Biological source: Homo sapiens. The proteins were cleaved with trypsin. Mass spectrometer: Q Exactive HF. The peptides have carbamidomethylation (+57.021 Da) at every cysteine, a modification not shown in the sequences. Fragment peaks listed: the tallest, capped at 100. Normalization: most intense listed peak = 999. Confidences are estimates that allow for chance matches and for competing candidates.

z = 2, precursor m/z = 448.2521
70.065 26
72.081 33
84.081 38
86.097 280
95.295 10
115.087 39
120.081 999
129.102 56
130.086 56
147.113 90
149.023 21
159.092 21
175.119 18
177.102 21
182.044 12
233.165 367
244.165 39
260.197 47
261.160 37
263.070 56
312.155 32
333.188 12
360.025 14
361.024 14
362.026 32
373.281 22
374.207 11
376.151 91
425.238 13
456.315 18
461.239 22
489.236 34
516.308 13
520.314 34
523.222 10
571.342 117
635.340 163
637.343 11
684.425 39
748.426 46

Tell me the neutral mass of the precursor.
894.490 Da, the result of (m/z minus 1.00728) times 2.

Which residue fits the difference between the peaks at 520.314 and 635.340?
Taking the difference yields 115.026, in agreement with aspartate (D), residue mass 115.027.

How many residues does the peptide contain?
Length: 7 residues.

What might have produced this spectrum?
FLDM[Oxidation]LIK [0.99]

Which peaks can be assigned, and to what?
84.081: imm. K-17, 86.097: imm. L/I, 120.081: imm. F, 129.102: y1-18, 130.086: y1-17, 147.113: y1, 233.165: a2, 260.197: y2, 261.160: b2, 263.070: int DM[Oxidation], 373.281: y3, 376.151: int LDM[Oxidation], 456.315: y4-64, 489.236: int LDM[Oxidation]L, 520.314: y4, 523.222: b4, 571.342: y5-64, 635.340: y5, 684.425: y6-64, 748.426: y6

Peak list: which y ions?
y1, y2, y3, y4, y5 and y6.

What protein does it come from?
Apolipoprotein B-100 (APOB, P04114), residues 2419 to 2425.

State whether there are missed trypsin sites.
Missed sites: 0.